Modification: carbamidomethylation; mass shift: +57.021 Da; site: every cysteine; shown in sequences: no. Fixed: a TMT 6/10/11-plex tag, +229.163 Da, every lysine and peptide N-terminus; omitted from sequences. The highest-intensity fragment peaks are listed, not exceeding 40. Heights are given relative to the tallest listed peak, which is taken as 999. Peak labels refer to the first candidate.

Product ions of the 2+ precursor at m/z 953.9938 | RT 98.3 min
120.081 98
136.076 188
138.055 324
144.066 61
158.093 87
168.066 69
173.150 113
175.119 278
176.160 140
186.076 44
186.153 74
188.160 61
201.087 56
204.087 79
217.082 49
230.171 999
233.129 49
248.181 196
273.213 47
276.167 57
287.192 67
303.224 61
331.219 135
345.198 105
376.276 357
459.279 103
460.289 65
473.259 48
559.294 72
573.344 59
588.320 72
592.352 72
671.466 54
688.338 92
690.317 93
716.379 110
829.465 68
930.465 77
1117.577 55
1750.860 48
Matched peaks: 175.119 = y1 | 460.289 = y4 | 331.219 = b1 | 459.279 = b2 | 588.320 = b3 | 716.379 = b4 | 829.465 = b5 | 158.093 = y1-NH3 | 303.224 = a1 | 230.171 = cleaved tag
Best candidate: TQEQLASEMAELTAR (confidence 99%)
Theoretical neutral mass: 1905.9669 Da | Precursor error: +3.2 ppm | Share of listed intensity explained: 41% | Cleavages seen: 7 of 14 | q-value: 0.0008 | Taxon: Mus musculus | Precursor neutral mass: 1905.973 Da | Residues the ladder does not order: A6-E11, L12-A14

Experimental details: The sample comes from Mus musculus. Experimental condition: material: spinal cord, Triton X-100 insoluble fraction; extract: 0.5% Triton X-100 insoluble fraction. The digestion used trypsin. Acquired on Orbitrap Fusion Lumos.